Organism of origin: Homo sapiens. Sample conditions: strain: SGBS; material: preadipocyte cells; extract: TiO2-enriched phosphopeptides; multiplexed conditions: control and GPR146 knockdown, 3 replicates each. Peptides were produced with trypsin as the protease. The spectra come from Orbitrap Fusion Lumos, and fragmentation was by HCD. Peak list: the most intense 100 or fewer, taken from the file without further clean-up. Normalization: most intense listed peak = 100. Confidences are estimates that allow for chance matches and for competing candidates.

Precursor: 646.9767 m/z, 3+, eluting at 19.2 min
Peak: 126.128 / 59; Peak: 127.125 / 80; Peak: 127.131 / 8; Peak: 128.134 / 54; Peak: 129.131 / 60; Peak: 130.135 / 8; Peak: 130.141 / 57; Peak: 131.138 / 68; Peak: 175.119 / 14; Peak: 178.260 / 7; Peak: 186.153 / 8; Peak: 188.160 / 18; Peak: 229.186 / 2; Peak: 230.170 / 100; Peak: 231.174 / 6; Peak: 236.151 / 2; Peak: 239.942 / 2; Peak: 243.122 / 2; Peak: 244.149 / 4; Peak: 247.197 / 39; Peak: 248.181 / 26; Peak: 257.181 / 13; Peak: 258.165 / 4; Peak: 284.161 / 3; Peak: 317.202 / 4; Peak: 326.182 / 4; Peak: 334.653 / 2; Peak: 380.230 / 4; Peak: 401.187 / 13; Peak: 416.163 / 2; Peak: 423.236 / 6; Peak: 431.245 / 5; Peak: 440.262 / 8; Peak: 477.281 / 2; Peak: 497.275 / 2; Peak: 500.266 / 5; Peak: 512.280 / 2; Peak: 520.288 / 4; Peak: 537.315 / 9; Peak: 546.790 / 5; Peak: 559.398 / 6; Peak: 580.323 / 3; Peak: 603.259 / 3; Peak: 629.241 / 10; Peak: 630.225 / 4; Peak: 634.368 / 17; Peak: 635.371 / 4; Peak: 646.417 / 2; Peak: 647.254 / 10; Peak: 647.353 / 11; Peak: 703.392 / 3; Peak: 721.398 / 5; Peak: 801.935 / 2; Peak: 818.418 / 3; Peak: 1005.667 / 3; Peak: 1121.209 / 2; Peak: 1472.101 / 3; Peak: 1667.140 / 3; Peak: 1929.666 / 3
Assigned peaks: 175.119 (y1 +R) | 440.262 (y4 +PPA) | 537.315 (y5 +P) | 634.368 (y6 +P) | 401.187 (y7²⁺ +S[Phospho]) | 317.202 (b1 +[TMT6plex]-S) | 431.245 (b2 +N) | 326.182 (y3-NH3) | 423.236 (y4-NH3) | 520.288 (y5-NH3) | 703.392 (y7-H3PO4) | 818.418 (y8-H3PO4) | 500.266 (b3-H3PO4) | 230.170 (cleaved tag) | 126.128 (reporter) | 127.125 (reporter) | 127.131 (reporter) | 128.134 (reporter) | 129.131 (reporter) | 130.135 (reporter) | 130.141 (reporter) | 131.138 (reporter) | 231.174 (cleaved tag iso1) | 635.371 (y6 iso1)
Leading candidate: [TMT6plex]-SNS[Phospho]LRRDS[Phospho]PPPPAR
Conf.: very high, 99%
Lower-ranked matches: none found
Mods: a TMT 6/10/11-plex tag on the N-terminus, phosphorylation on S3 and phosphorylation on S8 | Molecular formula: C72[13C]4H130N25[15N]O29P2 | Theoretical neutral mass: 1937.9077 Da | Precursor error: +0.3 ppm | Matched intensity: 73% | Bond coverage: 7 of 13 | Measured neutral mass: 1937.908 Da | Residues whose order the peaks leave open: S3-D7, P11-A13